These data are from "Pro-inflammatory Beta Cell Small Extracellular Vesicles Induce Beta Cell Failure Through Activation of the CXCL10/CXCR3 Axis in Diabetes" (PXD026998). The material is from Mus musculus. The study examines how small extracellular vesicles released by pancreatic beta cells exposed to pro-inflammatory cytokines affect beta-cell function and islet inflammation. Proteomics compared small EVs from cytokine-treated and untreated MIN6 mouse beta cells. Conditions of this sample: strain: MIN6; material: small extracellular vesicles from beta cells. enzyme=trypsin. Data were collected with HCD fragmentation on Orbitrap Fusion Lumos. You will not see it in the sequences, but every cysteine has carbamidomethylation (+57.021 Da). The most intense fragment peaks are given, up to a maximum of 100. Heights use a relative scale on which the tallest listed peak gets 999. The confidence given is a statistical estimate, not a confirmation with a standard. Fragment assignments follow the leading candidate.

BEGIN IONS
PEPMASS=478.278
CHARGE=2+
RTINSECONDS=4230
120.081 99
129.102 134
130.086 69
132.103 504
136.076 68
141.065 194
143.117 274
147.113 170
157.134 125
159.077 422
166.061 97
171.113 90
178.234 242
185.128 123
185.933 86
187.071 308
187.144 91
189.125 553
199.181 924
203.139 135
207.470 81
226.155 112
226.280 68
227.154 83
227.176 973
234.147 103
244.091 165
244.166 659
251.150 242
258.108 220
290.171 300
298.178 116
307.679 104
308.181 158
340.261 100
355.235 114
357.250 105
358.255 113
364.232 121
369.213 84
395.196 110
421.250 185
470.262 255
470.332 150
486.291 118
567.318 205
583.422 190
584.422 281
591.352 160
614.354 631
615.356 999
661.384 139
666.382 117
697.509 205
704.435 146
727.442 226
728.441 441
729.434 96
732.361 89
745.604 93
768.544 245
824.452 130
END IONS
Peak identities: 132.103: y1 | 171.113: y2-H2O | 189.125: y2 | 199.181: a2 | 227.176: b2 | 290.171: y3 | 298.178: int(PVT) | 355.235: b3 | 470.262: b4 | 486.291: y5 | 567.318: b5 | 666.382: b6 | 824.452: b8
Candidates, best first: {"LIQDPVTGI": 0.50, "LIQDPVTGL": 0.50}
Leucine and isoleucine cannot be told apart here.